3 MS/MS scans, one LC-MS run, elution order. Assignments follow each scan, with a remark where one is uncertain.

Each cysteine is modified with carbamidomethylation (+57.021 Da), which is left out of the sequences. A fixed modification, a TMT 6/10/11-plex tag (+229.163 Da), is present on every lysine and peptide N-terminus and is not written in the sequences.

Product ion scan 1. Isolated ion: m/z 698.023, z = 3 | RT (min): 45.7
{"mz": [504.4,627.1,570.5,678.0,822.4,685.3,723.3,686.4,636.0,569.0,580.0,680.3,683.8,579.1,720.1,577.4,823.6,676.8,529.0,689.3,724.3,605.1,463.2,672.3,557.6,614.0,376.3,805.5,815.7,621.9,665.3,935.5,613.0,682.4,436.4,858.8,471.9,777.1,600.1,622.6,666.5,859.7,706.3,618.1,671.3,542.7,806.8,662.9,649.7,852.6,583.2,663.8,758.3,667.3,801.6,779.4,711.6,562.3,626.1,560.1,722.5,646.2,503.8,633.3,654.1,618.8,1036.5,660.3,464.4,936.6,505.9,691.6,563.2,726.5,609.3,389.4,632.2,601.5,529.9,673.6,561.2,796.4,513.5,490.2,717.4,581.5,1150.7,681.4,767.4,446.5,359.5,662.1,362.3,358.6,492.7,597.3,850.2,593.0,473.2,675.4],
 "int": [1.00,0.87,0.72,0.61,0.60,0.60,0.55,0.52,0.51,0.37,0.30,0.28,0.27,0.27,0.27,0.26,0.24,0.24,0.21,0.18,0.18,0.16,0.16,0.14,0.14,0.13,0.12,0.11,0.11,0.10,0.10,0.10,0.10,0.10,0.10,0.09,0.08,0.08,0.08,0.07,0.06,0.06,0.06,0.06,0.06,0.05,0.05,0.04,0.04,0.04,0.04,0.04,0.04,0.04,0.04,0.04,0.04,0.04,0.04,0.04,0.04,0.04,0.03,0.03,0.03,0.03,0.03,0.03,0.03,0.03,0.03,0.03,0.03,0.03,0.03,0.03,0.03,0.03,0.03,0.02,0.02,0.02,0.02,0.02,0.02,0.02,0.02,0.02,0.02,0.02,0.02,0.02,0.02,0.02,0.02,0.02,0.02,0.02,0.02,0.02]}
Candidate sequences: unidentified
Observed mass: 2091.047 Da

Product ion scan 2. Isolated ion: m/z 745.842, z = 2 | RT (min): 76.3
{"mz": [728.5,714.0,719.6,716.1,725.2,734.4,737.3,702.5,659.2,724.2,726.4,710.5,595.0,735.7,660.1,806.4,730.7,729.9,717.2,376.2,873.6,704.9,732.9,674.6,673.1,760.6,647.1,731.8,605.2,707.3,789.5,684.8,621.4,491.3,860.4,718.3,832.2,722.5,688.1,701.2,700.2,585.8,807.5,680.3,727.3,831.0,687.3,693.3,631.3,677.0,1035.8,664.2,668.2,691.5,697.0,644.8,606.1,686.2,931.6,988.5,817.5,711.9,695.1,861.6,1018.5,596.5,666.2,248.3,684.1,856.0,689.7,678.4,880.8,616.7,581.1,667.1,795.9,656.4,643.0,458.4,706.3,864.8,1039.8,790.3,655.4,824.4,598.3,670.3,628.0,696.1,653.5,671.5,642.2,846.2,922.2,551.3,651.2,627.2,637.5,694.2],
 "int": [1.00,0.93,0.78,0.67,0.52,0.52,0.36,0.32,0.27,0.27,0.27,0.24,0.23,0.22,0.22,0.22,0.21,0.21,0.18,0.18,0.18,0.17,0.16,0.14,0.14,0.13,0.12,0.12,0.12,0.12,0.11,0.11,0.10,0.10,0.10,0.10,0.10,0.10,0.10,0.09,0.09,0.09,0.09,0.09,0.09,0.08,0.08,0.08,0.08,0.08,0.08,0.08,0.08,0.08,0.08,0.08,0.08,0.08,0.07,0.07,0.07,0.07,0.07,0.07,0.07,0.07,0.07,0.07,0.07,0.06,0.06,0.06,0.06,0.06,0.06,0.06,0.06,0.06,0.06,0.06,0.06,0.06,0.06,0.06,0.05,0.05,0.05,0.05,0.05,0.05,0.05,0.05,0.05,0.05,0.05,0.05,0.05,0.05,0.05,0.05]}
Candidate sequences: unknown
Observed mass: 1489.669 Da

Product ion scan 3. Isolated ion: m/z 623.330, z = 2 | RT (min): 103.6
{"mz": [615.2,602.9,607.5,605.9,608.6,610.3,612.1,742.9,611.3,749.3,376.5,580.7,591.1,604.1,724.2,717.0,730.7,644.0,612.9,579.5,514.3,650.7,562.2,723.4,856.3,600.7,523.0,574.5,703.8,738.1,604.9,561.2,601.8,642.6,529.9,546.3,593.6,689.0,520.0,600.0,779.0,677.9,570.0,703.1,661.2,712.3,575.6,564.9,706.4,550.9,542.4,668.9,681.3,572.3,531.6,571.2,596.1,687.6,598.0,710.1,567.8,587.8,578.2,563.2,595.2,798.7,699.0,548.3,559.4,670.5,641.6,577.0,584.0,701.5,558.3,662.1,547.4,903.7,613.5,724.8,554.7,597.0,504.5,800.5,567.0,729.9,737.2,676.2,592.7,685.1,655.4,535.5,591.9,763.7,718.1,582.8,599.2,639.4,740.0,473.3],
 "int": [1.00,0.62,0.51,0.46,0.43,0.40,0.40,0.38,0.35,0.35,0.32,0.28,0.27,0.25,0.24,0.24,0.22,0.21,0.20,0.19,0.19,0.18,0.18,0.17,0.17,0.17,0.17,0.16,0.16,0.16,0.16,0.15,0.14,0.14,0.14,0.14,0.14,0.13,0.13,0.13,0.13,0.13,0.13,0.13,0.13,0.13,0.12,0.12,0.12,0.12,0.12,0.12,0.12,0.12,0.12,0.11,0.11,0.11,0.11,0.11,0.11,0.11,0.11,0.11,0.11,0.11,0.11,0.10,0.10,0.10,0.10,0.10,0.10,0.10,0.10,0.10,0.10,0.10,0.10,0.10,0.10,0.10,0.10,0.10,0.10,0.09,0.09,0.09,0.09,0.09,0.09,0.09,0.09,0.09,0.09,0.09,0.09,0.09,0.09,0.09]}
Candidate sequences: unassigned
Observed mass: 1244.645 Da

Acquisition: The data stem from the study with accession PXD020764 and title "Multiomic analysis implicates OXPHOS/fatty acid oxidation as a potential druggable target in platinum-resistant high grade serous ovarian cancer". Sample origin: Homo sapiens. Recorded for this sample: material: cells; health: high grade serous ovarian cancer; extract: acetyl-lysine peptide enrichment (acetylome); multiplexed conditions: cell line pairs (platinum-sensitive and resistant), carboplatin 8 h, 24 h or vehicle, plus bridge channel. The protease here was trypsin. Fragmentation: CID; instrument: Orbitrap Fusion. MS2 resolution: low (0.5 m/z tolerance).